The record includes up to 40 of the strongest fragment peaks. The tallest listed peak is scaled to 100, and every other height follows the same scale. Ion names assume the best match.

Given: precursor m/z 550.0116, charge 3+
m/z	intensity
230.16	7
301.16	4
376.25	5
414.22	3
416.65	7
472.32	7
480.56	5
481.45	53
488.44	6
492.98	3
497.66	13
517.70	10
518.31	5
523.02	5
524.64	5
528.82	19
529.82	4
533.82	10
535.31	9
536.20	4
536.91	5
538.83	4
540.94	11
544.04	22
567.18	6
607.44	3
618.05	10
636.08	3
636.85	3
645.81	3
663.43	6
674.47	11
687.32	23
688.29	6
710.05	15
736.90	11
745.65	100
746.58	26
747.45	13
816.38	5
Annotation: 376.25 = y1+, 481.45 = y4++, 538.83 = y5++, 618.05 = y7++, 674.47 = y8++, 301.16 = b1+, 414.22 = b2+, 687.32 = b5+, 816.38 = b6+, 636.85 = b8++, 544.04 = precursor-H2O+++, 688.29 = b5+ M+1
Peptide candidates:
- [TMT6plex]-ALTGDEVK[TMT6plex]K[TMT6plex], 99%
Monoisotopic mass: 1647.0176 Da; Precursor mass error: -2.8 ppm; Intensity explained: 32%; Backbone bonds with an ion: 6 of 8; Measured neutral mass: 1647.013 Da; Termini: one end was not made by the enzyme; Order not fixed by the main ion series: T3-G4, V7-K8

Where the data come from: The biological material was derived from Rattus norvegicus. Digestion was done with trypsin. MS2 spectra: CID, acquired on Orbitrap Fusion Lumos. Fragment tolerance: 0.5 m/z.